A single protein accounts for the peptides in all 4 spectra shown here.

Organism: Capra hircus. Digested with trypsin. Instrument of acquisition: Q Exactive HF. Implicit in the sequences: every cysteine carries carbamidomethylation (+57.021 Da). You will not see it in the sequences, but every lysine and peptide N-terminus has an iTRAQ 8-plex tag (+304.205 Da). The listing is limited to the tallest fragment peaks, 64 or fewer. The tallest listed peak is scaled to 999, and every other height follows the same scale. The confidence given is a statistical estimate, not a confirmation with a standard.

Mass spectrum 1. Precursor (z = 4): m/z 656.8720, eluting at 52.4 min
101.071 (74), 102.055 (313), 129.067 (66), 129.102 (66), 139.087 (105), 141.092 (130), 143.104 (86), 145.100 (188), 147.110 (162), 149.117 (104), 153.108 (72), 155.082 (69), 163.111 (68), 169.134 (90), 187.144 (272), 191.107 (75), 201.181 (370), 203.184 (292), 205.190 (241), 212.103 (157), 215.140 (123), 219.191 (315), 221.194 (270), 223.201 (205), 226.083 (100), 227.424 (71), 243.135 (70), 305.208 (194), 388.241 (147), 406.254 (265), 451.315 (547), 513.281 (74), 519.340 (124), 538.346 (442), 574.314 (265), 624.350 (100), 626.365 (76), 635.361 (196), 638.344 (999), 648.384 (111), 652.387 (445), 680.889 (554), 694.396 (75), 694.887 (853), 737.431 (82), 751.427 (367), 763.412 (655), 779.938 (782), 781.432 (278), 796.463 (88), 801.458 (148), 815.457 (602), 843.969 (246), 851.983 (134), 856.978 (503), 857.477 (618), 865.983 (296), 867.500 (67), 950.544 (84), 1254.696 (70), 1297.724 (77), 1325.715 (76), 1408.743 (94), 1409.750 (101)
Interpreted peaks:
y1 451.315
y2 538.346
y3 652.387
y4 781.432
b1 406.254
b2 519.340
b3 648.384
b4 763.412
b7++ 574.314
b8++ 638.344
b9++ 694.887
b10++ 751.427
b11++ 779.938
b12++ 815.457
b13++ 865.983
y3-NH3 635.361
b13-H2O++ 856.978
int GA 129.067
int TI-CO 187.144
int TI 215.140
int IE 243.135
Q immonium 101.071
E immonium 102.055
b13-H2O++ isotope 857.477
Peptide call: TIEDLRDQILGATIENSK
Match probability: 99%

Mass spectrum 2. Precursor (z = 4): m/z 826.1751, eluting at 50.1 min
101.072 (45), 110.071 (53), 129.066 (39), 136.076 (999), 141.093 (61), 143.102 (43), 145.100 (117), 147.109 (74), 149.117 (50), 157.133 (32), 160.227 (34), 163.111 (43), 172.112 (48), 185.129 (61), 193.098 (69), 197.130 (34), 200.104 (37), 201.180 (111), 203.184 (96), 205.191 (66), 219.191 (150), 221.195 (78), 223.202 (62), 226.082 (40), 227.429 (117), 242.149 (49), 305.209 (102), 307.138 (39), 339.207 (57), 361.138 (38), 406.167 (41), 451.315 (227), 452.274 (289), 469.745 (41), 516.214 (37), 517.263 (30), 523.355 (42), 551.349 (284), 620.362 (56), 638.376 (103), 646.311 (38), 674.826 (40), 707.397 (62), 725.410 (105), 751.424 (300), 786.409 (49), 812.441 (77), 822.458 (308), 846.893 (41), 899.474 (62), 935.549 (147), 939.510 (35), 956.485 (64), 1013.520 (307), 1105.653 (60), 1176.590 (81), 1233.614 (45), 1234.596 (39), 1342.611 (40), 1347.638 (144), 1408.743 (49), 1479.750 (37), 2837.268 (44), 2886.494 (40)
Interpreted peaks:
y1 451.315
y4 751.424
y5 822.458
y6 935.549
y8 1105.653
y11 1408.743
b1 452.274
b2 551.349
b3 638.376
b4 725.410
b5 812.441
b6 899.474
b7 956.485
b8 1013.520
b9 1176.590
b10 1233.614
b12 1347.638
b3-H2O 620.362
b4-H2O 707.397
a2 523.355
int AG-CO 101.072
int AG 129.066
int AL-CO 157.133
int AL 185.129
int AGA 200.104
int GAL 242.149
Y immonium 136.076
tag ion 305.209
Peptide call: FVSSSSGGYGGGYAGALATSDGLLAGNEK
Match probability: 99%

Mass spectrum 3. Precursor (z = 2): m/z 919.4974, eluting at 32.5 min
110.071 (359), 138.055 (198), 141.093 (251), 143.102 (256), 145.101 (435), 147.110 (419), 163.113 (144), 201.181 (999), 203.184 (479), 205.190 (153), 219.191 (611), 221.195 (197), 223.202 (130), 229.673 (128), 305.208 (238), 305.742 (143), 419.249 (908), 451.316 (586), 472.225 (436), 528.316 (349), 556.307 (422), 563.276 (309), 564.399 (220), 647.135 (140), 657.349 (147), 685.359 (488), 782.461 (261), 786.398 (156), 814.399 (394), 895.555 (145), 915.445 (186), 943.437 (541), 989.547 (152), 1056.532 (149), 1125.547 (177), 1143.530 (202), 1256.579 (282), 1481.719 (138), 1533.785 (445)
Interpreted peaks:
y1 451.316
y2 564.399
y4 782.461
y5 895.555
b1 419.249
b2 556.307
b3 685.359
b4 814.399
b5 943.437
b5++ 472.225
b6 1056.532
b7-H2O 1125.547
b7-H2O++ 563.276
b8-H2O 1256.579
a2 528.316
a4 786.398
a5 915.445
H immonium 110.071
Peptide call: NHEEEISMLK
Match probability: 99%

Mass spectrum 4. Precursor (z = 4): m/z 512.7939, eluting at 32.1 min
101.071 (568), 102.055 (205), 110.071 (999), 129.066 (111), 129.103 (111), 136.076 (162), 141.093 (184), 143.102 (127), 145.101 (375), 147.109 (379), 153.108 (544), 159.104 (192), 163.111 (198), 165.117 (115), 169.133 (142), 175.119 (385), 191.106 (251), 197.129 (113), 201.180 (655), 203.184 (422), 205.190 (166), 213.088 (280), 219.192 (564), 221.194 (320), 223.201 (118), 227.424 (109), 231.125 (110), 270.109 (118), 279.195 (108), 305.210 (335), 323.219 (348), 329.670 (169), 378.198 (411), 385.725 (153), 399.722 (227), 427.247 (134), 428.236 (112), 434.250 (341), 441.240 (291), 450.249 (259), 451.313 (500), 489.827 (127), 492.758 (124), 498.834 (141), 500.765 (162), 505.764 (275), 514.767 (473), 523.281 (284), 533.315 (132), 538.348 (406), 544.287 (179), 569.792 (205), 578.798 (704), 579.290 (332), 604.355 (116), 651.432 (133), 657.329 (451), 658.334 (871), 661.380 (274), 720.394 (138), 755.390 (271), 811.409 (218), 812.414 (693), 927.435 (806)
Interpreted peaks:
y1 451.313
y2 538.348
y3 651.432
b1 434.250
b2 533.315
b3 604.355
b4 661.380
b5++ 399.722
b6++ 450.249
b7++ 514.767
b8++ 578.798
b6-H2O++ 441.240
b7-H2O++ 505.764
b8-H2O++ 569.792
Q immonium 101.071
E immonium 102.055
H immonium 110.071
tag ion 305.210
Peptide call: EVAGHTEQLQISK
Match probability: 99%

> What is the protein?
Keratin, type I cytoskeletal 19 (KRT19, A0A452FYB3).

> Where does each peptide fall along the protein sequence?
FVSSSSGGYGGGYAGALATSDGLLAGNEK (52-80), TIEDLRDQILGATIENSK (132-149), NHEEEISMLK (216-225), EVAGHTEQLQISK (280-292).

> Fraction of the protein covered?
70 of its 399 residues (18%).